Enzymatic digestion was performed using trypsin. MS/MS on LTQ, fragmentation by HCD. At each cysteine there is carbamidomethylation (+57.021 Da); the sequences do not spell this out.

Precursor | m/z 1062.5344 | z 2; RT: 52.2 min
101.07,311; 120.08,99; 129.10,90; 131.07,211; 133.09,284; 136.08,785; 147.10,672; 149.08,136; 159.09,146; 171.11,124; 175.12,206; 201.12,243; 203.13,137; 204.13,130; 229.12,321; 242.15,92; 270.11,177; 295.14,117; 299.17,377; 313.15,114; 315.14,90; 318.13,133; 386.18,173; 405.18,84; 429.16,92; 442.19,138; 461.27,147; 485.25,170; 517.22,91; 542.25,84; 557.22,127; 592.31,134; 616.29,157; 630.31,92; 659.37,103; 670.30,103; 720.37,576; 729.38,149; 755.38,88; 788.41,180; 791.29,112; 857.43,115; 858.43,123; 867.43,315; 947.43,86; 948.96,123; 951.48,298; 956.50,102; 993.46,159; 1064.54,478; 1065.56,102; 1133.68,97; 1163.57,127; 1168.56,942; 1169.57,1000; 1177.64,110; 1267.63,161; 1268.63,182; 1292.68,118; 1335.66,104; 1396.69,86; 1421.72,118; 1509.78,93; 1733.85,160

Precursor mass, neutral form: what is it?
First m/z − 1.00728, then × 2: 2123.054 Da.

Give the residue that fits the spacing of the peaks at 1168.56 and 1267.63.
The interval measures 99.07 and matches valine (V), residue mass 99.07.

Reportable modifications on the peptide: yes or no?
None to report.

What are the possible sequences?
VAQWMLQVPGATSYMGSIGK (confidence 0.99)

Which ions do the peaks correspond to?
[(204.13, "y2"), (461.27, "y5"), (592.31, "y6"), (755.38, "y7"), (1168.56, "y12"), (1267.63, "y13"), (171.11, "b2"), (299.17, "b3"), (485.25, "b4"), (616.29, "b5"), (729.38, "b6"), (857.43, "b7"), (956.50, "b8"), (129.10, "y1-18"), (386.18, "internal-AQW"), (101.07, "Imm-Q"), (136.08, "Imm-Y"), (159.09, "Imm-W"), (858.43, "b7 iso1"), (1169.57, "y12 iso1"), (1268.63, "y13 iso1")]

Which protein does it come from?
Adenosine kinase 1 (ADK1, Q9SF85), residues 73 to 92 (other genes whose proteins hold it: 1).

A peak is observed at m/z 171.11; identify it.
The signal at m/z 171.11 corresponds to b2, namely the first 2 residues (VA), charge 1+.

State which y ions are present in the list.
y2, y5, y6, y7, y12 and y13.

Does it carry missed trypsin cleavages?
No missed cleavages.